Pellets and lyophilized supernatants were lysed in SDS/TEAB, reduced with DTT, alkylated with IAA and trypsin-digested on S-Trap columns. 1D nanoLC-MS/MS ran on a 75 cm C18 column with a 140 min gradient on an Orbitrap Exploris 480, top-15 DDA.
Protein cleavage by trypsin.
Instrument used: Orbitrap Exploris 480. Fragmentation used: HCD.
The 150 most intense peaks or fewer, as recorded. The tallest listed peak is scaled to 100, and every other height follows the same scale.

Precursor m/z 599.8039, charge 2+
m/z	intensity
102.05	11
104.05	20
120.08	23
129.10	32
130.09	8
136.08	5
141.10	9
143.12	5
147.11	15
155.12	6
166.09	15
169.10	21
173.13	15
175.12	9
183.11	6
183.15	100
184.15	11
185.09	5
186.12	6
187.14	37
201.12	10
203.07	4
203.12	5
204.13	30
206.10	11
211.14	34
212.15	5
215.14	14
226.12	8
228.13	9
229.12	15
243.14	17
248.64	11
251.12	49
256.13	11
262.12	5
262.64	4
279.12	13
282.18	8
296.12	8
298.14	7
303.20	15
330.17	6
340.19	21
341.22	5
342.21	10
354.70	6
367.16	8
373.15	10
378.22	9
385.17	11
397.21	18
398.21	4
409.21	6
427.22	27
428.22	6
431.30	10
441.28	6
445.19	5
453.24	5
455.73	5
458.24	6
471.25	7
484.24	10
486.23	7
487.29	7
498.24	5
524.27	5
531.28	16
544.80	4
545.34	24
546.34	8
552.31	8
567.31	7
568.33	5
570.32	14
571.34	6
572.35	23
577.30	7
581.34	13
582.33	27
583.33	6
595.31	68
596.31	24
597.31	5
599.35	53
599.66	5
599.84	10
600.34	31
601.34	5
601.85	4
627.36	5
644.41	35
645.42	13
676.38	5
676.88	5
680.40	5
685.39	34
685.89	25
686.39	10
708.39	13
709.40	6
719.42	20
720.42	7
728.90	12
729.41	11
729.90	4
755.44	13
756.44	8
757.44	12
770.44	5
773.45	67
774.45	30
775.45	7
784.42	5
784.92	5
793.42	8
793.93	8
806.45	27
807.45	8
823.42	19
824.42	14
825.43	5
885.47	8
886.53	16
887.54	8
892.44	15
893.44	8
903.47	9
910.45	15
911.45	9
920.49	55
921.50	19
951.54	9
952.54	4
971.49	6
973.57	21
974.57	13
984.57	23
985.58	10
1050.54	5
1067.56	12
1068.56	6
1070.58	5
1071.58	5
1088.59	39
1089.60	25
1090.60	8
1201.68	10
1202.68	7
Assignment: MFNSFGNILR [99%]
PTMs: none | Formula: C54H83N15O14S | Theoretical neutral mass: 1197.5965 Da | Precursor error: -2.7 ppm | Matched intensity: 15% | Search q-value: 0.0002 | Protein: Chorismate synthase (aroC, A0A6N2RBV6)
Fragment matches: 104.05 -> M immonium, 120.08 -> F immonium, 175.12 -> y1, 251.12 -> a2, 279.12 -> b2, 572.35 -> y5, 719.42 -> y6, 720.42 -> y6 13C, 806.45 -> y7, 807.45 -> y7 13C, 903.47 -> y8-NH3, 920.49 -> y8, 921.50 -> y8 13C, 1050.54 -> y9-NH3, 1067.56 -> y9, 1068.56 -> y9 13C